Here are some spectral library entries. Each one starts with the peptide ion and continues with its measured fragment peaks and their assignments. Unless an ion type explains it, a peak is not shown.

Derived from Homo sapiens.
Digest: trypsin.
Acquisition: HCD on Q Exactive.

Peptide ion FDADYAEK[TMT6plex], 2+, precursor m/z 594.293
120.08; 855 = imm F
136.08; 447 = imm Y
159.08; 90 = internal-DA-CO
187.07; 158 = internal-DA
230.17; 707 = intact tag
235.11; 545 = a2
251.10; 182 = internal-DY-CO
263.10; 820 = b2
279.10; 77 = internal-DY
302.10; 180 = internal-DAD
334.14; 146 = b3
350.13; 81 = internal-ADY
376.28; 779 = y1
449.17; 104 = b4
487.31; 141 = y2-H2O
505.32; 780 = y2
576.36; 999 = y3
739.42; 414 = y4
854.45; 195 = y5
925.48; 109 = y6
Posterior probability: 99%